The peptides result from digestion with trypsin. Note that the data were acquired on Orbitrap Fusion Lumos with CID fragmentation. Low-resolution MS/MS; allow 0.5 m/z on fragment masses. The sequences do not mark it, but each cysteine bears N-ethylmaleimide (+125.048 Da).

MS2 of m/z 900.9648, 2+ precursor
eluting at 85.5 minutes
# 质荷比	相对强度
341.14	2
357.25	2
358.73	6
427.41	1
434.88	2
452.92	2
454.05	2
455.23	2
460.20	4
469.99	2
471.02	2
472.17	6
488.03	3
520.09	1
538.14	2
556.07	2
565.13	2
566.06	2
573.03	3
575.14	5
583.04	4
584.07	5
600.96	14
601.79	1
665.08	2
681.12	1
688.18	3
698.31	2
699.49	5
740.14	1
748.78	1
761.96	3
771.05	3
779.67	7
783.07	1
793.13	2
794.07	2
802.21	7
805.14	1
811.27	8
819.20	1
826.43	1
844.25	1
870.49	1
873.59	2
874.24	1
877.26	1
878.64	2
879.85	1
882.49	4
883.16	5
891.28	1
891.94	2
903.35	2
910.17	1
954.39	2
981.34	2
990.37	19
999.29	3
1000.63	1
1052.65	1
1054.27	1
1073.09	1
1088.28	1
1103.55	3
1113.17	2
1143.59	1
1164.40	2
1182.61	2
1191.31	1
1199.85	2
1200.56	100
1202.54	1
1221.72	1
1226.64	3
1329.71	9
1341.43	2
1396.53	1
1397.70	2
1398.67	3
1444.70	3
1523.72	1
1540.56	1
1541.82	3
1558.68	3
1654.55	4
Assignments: y11 = 1200.56 | y9 = 990.37 | b5 or y11^2 = 600.96 | y12 = 1329.71 | b7 = 811.27 | y7 = 802.21 | b4 = 472.17 | y5 = 575.14 | b5-17 = 584.07 | b5-18 = 583.04 | b15 = 1654.55 | y4 = 460.20 | b11 = 1226.64 | y14 = 1558.68 | y6 = 688.18 | y10 = 1103.55 | a5 = 573.03 | y13 = 1444.70 | b9 = 999.29 | prec-18^2 = 891.94 | b6 = 698.31 | y11-18 = 1182.61
Match: IENDEPLSTNIDSIIK
Confidence in the match: near certain
Intensity explained: 63%
Order not shown by the fragments: I1-E2, S8-T9, S13-I15